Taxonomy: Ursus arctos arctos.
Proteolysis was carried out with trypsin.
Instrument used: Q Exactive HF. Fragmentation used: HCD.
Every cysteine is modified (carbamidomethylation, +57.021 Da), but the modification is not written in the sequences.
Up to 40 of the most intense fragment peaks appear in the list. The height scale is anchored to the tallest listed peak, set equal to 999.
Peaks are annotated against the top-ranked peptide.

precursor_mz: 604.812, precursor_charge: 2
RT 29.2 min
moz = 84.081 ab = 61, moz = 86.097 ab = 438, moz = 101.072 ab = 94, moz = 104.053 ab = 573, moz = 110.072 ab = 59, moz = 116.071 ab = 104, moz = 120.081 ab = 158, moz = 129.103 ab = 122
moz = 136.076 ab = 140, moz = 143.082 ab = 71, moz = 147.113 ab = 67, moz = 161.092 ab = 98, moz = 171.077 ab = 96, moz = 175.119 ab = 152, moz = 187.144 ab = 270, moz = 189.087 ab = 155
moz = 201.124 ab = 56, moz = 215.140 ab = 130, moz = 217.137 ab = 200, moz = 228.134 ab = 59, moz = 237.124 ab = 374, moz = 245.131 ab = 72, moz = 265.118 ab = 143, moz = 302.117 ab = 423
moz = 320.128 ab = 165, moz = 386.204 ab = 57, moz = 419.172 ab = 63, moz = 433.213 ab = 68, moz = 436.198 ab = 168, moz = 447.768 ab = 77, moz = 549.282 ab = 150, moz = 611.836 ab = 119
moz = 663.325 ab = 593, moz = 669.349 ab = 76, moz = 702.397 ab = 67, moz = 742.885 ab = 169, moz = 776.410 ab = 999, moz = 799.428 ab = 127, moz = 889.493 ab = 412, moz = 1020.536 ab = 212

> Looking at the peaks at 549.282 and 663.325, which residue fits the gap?
The gap comes to 114.043. The residue that fits is asparagine (N), residue mass 114.043.

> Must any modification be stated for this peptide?
The answer is no.

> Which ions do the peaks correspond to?
* 175.119 = y1 +R
* 436.198 = y3 +CT
* 549.282 = y4 +I
* 663.325 = y5 +N
* 776.410 = y6 +L
* 889.493 = y7 +I
* 1020.536 = y8 +M
* 189.087 = b2 +ST
* 320.128 = b3 +M
* 433.213 = b4 +I
* 419.172 = y3-17
* 171.077 = b2-18
* 302.117 = b3-18
* 161.092 = a2
* 217.137 = int(MI-28)
* 228.134 = int(LN)
* 245.131 = int(MI)
* 86.097 = Imm-L/I
* 104.053 = Imm-M

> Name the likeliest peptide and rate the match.
STMILNICTR
Match confidence: firm, 99%

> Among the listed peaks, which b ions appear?
b2, b3 and b4.

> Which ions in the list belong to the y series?
y1, y3, y4, y5, y6, y7 and y8.

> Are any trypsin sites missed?
None were missed.